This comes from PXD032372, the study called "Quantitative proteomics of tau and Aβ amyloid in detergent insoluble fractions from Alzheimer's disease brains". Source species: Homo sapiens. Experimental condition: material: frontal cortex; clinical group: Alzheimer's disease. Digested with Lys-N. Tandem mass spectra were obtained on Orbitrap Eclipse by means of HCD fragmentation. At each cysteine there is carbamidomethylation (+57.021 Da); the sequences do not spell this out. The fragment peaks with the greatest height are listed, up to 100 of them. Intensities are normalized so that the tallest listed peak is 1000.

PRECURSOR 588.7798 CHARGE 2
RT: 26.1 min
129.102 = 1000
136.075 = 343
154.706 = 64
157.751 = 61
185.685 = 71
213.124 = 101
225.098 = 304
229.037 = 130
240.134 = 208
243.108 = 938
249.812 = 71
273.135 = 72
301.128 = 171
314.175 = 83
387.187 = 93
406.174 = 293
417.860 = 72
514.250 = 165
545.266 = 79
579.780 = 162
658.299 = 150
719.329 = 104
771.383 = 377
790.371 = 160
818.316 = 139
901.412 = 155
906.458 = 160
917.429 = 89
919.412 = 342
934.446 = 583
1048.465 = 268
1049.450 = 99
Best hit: KEEAEALYHS
Probability: 99%
PTMs: none | Chemical formula: C51H77N13O19 | Calculated monoisotopic mass: 1175.5459 Da | Matched intensity: 70% | Source protein: Keratin, type II cytoskeletal 2 epidermal (KRT2, P35908) | Precursor neutral mass: 1175.545 Da
Fragment assignments: 243.108 -> y2, 934.446 -> b8, 771.383 -> b7, 136.075 -> Y immonium, 919.412 -> y8, 225.098 -> y2-H2O, 406.174 -> y3, 1048.465 -> y9, 240.134 -> b2-H2O, 301.128 -> int. YH, 579.780 -> precursor-H2O²⁺, 790.371 -> y7, 906.458 -> a8, 901.412 -> y8-H2O, 658.299 -> b6, 719.329 -> y6, 387.187 -> b3, 917.429 -> b8-NH3, 273.135 -> int. YH-CO